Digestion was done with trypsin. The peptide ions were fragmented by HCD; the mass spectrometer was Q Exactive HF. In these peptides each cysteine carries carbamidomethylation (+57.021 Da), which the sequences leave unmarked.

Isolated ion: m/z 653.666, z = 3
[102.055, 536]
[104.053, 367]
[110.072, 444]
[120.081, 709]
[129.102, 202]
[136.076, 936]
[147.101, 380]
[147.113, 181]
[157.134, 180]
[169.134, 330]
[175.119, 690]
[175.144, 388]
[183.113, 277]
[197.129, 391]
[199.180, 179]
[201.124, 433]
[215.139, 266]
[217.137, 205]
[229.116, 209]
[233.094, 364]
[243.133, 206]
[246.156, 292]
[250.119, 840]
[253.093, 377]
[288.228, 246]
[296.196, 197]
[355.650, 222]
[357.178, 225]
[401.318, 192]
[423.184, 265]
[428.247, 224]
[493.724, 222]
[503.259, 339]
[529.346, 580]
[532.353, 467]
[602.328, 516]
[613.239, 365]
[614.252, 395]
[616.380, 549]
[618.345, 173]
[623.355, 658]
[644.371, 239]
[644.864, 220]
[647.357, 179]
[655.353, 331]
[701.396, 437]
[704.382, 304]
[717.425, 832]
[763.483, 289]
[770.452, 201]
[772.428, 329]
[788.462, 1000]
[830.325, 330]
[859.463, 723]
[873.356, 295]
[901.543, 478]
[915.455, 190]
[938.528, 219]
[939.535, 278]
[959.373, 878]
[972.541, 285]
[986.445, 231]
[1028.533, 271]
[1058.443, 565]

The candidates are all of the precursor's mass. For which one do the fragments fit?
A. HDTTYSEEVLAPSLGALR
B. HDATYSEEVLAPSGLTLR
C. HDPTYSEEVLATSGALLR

C
Matched b and y fragment ions: 4 for A, 2 for B and 11 for C.

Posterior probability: 0.99
Fragment annotation:
- 102.055: E immonium
- 110.072: H immonium
- 136.076: Y immonium
- 175.119: y1
- 253.093: b2
- 529.346: y5
- 614.252: b5
- 616.380: y6
- 717.425: y7
- 770.452: y8-18
- 788.462: y8
- 830.325: b7
- 901.543: y9
- 959.373: b8
- 1058.443: b9